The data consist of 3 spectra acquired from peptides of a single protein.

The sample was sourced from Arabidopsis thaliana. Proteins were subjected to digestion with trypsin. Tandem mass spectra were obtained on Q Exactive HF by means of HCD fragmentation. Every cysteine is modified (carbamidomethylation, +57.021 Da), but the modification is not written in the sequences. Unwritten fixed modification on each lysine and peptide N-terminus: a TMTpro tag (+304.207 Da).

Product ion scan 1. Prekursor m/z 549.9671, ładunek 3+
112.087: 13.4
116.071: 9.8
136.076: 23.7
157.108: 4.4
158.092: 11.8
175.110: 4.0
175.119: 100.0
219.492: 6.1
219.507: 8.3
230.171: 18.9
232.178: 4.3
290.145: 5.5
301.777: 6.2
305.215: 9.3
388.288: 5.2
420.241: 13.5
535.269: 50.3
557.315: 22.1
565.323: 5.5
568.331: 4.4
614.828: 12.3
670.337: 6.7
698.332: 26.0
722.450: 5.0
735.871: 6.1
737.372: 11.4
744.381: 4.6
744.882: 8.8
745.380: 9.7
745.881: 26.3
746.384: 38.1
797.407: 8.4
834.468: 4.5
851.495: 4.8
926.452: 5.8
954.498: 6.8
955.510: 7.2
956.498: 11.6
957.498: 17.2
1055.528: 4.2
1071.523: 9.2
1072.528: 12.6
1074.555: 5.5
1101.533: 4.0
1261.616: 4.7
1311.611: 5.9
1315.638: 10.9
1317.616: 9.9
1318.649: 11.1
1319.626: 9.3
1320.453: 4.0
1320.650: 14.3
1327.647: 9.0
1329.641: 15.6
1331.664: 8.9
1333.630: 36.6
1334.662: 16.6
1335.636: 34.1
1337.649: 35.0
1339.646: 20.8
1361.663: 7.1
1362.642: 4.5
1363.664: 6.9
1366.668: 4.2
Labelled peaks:
- 175.119: y1+ +R
- 290.145: y2+ +D
- 722.450: y3+ +K
- 851.495: y4+ +E
- 557.315: y6++ +YV
- 614.828: y7++ +D
- 420.241: b1+ +D
- 535.269: b2+ +D
- 698.332: b3+ +Y
- 797.407: b4+ +V
- 926.452: b5+ +E
- 157.108: y1-H2O+
- 158.092: y1-NH3+
- 834.468: y4-NH3+
- 670.337: a3+
- 112.087: imm(R-NH3)
- 136.076: imm(Y)
- 305.215: cleaved tag
Shortlist:
  DDYVEKDR: 0.99

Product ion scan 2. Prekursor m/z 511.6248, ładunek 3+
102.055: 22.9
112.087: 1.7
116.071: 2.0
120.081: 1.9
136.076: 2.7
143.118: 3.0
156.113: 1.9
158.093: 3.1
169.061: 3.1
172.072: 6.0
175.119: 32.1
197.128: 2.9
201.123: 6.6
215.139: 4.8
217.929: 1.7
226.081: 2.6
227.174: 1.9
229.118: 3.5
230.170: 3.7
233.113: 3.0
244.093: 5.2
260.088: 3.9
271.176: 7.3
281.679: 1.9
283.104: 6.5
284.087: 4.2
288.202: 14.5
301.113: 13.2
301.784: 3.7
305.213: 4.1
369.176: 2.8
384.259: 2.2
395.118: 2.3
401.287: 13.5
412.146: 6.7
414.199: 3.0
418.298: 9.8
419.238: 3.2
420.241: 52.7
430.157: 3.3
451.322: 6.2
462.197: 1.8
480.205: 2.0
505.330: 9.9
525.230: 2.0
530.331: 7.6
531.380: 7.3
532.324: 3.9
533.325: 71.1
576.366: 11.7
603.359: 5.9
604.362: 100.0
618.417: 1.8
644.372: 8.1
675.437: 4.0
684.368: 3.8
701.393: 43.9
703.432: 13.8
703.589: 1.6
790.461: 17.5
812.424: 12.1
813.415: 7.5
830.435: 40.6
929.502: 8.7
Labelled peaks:
- 175.119: y1+ +R
- 288.202: y2+ +I
- 401.287: y3+ +I
- 530.331: y4+ +E
- 644.372: y5+ +N
- 701.393: y6+ +G
- 830.435: y7+ +E
- 929.502: y8+ +V
- 420.241: b1+ +D
- 533.325: b2+ +L
- 604.362: b3+ +A
- 703.432: b4+ +V
- 158.093: y1-NH3+
- 271.176: y2-NH3+
- 384.259: y3-NH3+
- 684.368: y6-NH3+
- 812.424: y7-H2O+
- 813.415: y7-NH3+
- 505.330: a2+
- 576.366: a3+
- 675.437: a4+
- 172.072: internal-GN
- 201.123: internal-VE-CO
- 226.081: internal-NE-H2O
- 227.174: internal-II
- 229.118: internal-VE
- 244.093: internal-NE
- 283.104: internal-EGN-H2O
- 301.113: internal-EGN
- 414.199: internal-GNEI
- 430.157: internal-EGNE
- 102.055: imm(E)
- 112.087: imm(R-NH3)
- 305.213: cleaved tag
Shortlist:
  DLAVEGNEIIR: 0.99

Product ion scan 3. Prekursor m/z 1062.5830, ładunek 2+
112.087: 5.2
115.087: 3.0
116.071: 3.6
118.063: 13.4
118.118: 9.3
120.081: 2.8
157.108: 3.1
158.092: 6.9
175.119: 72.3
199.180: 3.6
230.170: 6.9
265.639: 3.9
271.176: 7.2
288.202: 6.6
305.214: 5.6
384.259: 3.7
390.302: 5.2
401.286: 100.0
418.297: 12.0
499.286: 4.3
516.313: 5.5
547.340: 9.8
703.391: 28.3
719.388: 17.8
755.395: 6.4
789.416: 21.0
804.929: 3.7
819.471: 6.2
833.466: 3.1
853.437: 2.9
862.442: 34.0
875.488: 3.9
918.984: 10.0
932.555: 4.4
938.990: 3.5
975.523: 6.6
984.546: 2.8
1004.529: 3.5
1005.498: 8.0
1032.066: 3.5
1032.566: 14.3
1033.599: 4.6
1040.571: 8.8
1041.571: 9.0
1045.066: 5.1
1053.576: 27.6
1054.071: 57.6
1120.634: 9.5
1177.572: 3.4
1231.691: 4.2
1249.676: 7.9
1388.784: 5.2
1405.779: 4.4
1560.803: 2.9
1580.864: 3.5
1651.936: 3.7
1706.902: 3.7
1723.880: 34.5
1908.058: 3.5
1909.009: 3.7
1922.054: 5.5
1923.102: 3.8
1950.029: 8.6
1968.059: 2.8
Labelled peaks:
- 175.119: y1+ +R
- 288.202: y2+ +L
- 401.286: y3+ +L
- 516.313: y4+ +D
- 819.471: y7+ +GFV
- 932.555: y8+ +L
- 1033.599: y9+ +T
- 1120.634: y10+ +S
- 1249.676: y11+ +E
- 1405.779: y12+ +R
- 703.391: y12++
- 789.416: y14++ +GD
- 418.297: b1+ +L
- 547.340: b2+ +E
- 719.388: b4+ +GD
- 875.488: b5+ +R
- 1004.529: b6+ +E
- 755.395: b11++
- 804.929: b12++ +V
- 1723.880: b13+ +D
- 862.442: b13++
- 918.984: b14++ +L
- 1950.029: b15+ +L
- 975.523: b15++
- 157.108: y1-H2O+
- 158.092: y1-NH3+
- 271.176: y2-NH3+
- 384.259: y3-NH3+
- 499.286: y4-NH3+
- 1560.803: y14-NH3+
- 853.437: b13-H2O++
- 390.302: a1+
- 1922.054: a15+
- 1053.576: precursor-H2O++
- 1054.071: precursor-NH3++
- 112.087: imm(R-NH3)
- 120.081: imm(F)
- 305.214: cleaved tag
Shortlist:
  LEGDRESTLGFVDLLR: 0.99

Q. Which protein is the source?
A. Ribulose bisphosphate carboxylase large chain (rbcL, O03042).

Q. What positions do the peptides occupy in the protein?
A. LEGDRESTLGFVDLLR (335-350), DDYVEKDR (351-358), DLAVEGNEIIR (436-446).

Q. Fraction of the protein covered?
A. They cover 7% of the protein, 35 of its 479 residues.